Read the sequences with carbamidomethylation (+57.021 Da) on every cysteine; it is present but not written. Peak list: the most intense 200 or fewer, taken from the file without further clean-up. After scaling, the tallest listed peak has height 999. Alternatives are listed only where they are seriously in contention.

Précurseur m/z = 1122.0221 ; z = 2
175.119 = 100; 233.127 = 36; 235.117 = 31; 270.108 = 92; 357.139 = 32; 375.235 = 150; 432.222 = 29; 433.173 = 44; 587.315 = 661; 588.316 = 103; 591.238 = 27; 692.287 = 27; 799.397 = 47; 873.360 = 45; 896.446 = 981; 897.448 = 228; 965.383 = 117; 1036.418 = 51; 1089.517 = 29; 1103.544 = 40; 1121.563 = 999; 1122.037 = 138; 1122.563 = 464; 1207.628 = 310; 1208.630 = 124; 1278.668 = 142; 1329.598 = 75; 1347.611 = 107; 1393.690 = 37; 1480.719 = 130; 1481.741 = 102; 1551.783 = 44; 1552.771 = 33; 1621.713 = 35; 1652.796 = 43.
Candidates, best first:
#1 YPGDSATASDAPTLPPDPDSLR, 99%
Modified residues: none
Chemical formula: C96H147N25O37
Precursor mass error: -4.2 ppm
Bond coverage: 12 of 21
Source protein: Membrane protein (MXAN_4134, Q1D4W4)
Species: Myxococcus xanthus
Precursor neutral mass: 2242.030 Da
Residues the ladder does not order: Y1-D4, S5-A6, P12-L14, P16-D17, P18-D19, S20-L21
Interpreted peaks:
  175.119 y1 +R
  375.235 y3 +SL
  587.315 y5 +PD
  799.397 y7 +PD
  896.446 y8 +P
  1207.628 y11 +PTL
  1278.668 y12 +A
  1393.690 y13 +D
  1480.719 y14 +S
  1551.783 y15 +A
  1652.796 y16 +T
  433.173 b4
  591.238 b6 +SA
  692.287 b7 +T
  965.383 b10 +ASD
  1036.418 b11 +A
  1347.611 b14 +PTL
  1329.598 b14-H2O
  233.127 a2
  270.108 int PGD
  357.139 int PGDS
  588.316 y5 M+1
  897.448 y8 M+1
  1208.630 y11 M+1

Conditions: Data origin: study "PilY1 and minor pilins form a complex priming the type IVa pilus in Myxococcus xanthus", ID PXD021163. Taxonomy: Myxococcus xanthus DK 1622. The sample: strain: DK1622 derivative. The protease here was trypsin. Mass spectrometer: Q Exactive.